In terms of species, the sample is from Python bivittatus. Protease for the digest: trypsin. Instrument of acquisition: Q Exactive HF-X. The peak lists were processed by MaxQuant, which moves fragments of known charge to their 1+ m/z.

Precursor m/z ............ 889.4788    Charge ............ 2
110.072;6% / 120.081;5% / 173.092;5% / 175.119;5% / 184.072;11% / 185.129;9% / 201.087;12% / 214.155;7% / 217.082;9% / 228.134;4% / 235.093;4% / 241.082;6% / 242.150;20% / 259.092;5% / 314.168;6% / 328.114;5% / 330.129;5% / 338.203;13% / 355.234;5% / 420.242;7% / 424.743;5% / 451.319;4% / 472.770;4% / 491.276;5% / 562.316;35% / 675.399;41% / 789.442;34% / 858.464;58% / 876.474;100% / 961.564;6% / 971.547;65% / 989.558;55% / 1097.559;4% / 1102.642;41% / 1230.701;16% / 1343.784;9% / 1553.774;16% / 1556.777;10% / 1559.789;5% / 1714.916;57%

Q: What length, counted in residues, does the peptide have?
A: Residue count: 14.

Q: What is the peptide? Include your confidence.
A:
* [TMTpro]-DAAINSLLQIAEES: 99%

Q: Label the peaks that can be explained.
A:
- 876.474: b6
- 971.547: b7-H2O
- 858.464: b6-H2O
- 989.558: b7
- 1102.642: b8
- 675.399: b4
- 562.316: b3
- 789.442: b5
- 242.150: LQ internal
- 1230.701: b9
- 201.087: AE internal
- 1343.784: b10
- 217.082: y2-H2O
- 185.129: AI internal
- 214.155: LQ-CO internal
- 420.242: b1
- 961.564: a7
- 241.082: EE-H2O internal
- 259.092: EE internal
- 491.276: b2
- 355.234: LLQ internal
- 173.092: AE-CO internal
- 330.129: AEE internal
- 235.093: y2
- 228.134: IN internal

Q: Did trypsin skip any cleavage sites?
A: Count: 0.

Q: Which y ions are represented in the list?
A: y2.

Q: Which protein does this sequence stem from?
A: Toll-interacting protein (TOLLIP, A0A9F2WKG6), residues 261 to 274.